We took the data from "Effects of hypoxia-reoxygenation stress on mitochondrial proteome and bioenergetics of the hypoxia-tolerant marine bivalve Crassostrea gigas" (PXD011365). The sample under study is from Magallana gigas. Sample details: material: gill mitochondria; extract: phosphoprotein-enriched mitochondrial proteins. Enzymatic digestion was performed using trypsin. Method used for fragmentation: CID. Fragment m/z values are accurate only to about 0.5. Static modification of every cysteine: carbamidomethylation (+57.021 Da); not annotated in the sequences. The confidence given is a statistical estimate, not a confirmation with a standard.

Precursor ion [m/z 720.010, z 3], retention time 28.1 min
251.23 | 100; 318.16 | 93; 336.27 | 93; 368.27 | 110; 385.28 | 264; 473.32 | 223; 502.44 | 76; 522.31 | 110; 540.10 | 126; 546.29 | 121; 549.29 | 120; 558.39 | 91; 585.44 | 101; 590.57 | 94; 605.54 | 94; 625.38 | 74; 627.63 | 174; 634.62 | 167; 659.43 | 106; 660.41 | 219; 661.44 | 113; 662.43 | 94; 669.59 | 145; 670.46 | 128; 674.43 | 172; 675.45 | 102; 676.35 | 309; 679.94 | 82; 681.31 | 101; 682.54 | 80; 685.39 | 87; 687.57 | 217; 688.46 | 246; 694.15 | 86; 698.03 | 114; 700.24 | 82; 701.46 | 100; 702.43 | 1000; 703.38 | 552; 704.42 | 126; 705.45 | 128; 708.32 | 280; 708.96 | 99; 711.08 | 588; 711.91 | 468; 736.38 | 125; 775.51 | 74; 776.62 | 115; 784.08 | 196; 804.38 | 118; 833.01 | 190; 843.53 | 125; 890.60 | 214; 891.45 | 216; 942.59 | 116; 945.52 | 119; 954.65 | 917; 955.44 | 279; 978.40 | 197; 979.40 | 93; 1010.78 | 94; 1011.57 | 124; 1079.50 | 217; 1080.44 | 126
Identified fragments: 473.32 (y4) | 804.38 (y7 +SED) | 891.45 (y8 +S) | 978.40 (y9 +S) | 833.01 (y15++) | 890.60 (y16++ +D) | 954.65 (y17++ +K) | 251.23 (b2 +HL) | 705.45 (b6) | 843.53 (b15++) | 625.38 (b11-H2O++) | 1079.50 (y10 or b9) | 979.40 (y9 13C)
Ranking:
1. HLKDNPDQMTSSSEDGIKR [0.99]
Molecular formula: C87H144N28O34S; Theoretical neutral mass: 2157.0120 Da; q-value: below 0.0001